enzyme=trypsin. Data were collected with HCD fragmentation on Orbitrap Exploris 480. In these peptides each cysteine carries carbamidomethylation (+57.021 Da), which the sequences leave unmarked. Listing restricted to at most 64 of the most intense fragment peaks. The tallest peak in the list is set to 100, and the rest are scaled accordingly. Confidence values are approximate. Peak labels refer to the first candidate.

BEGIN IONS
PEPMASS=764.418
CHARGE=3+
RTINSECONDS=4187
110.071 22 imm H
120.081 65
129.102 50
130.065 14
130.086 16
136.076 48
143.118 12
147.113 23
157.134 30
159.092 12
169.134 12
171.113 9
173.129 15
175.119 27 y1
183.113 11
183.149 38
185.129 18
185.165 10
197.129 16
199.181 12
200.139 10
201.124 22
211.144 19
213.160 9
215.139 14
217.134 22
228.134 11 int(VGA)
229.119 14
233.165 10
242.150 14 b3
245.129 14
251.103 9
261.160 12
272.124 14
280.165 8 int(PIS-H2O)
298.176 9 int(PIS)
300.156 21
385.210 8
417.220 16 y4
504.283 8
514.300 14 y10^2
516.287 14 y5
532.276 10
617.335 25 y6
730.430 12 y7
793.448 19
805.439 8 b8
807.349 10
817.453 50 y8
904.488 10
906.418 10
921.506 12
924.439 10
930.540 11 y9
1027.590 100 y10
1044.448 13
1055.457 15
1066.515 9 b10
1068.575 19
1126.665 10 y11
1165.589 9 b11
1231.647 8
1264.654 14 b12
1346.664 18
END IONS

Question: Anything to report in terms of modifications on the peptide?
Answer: No, there is none to report.

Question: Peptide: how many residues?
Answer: It contains 22 residues.

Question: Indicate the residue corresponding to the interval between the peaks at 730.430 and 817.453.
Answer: The spacing comes out at 87.023. That corresponds to serine (S), residue mass 87.032.

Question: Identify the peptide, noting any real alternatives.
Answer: AGIPVVHMCTVVPISLTVGANR, 99%

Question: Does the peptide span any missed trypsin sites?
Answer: Zero missed sites.